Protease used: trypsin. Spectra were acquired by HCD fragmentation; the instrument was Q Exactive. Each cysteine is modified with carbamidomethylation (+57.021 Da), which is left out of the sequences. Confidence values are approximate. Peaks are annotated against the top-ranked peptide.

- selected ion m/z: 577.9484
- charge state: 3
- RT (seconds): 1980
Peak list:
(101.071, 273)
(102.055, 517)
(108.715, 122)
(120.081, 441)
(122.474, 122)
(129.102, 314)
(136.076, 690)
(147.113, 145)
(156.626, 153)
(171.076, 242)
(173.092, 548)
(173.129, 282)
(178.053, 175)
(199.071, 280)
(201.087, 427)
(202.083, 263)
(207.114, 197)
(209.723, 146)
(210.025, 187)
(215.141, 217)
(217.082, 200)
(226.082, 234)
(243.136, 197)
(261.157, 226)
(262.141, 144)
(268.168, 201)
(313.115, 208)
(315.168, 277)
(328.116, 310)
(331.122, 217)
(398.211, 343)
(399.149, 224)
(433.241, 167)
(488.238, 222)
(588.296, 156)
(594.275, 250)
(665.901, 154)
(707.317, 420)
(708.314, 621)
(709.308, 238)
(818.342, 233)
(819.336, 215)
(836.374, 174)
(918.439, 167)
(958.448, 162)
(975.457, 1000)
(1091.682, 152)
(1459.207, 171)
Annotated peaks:
y9+ 975.46
imm Y 136.08
a2+ 173.09
a1+ 102.06
b2+ 201.09
y3+ 398.21
y1-H2O+ 129.10
int(NSI) 315.17
imm Q 101.07
y2+ 261.16
y9++ 488.24
y8+ 918.44
y9-NH3+ 958.45
y11++ 588.30
y1+ 147.11
Peptide: EAIENSIGGTAYQHNK (fairly confident)
Mods: none
Chemical formula: C73H114N22O27
Monoisotopic mass: 1730.8224 Da
Mass error: +0.6 ppm
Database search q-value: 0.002
Residues whose order the peaks leave open: E1-A2, I3-N5, S6-I7, G9-Q13